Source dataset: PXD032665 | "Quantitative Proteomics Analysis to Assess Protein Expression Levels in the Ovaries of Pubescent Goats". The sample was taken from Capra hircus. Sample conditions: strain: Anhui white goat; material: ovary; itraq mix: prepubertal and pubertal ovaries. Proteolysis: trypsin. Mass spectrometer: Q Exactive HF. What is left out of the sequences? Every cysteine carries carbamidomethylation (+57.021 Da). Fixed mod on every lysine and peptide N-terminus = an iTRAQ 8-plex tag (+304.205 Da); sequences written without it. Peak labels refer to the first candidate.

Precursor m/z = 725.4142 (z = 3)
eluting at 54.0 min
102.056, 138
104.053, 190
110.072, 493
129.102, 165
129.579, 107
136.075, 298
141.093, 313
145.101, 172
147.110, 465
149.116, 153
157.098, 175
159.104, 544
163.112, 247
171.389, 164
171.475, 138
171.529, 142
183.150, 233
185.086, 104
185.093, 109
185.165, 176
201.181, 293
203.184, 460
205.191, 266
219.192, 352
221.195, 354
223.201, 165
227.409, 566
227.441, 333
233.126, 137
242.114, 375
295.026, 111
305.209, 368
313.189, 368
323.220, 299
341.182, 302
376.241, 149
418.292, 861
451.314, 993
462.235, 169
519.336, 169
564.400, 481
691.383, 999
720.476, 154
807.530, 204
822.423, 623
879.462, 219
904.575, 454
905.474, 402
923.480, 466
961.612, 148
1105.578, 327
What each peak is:
y1: 451.314
y2: 564.400
y4: 720.476
y5: 807.530
y6: 904.575
b1: 418.292
b2: 519.336
b4: 691.383
b5: 822.423
b6: 923.480
b6-H2O: 905.474
b8-H2O: 1105.578
internal PSGV: 341.182
M immonium: 104.053
cleaved tag: 305.209
Top hit: ITGDMTISFPSGVIK
Estimated confidence: confident
Mods: only the fixed ones
Formula: C84[13C]14H164N22[15N]2O28S
Precursor error: -3.2 ppm
Intensity explained: 43%
Cleavages seen: 10 of 14
Protein: F-BAR domain only protein 2 (FCHO2, A0A452EBP5)
Residues: 570-584
Neutral mass: 2173.221 Da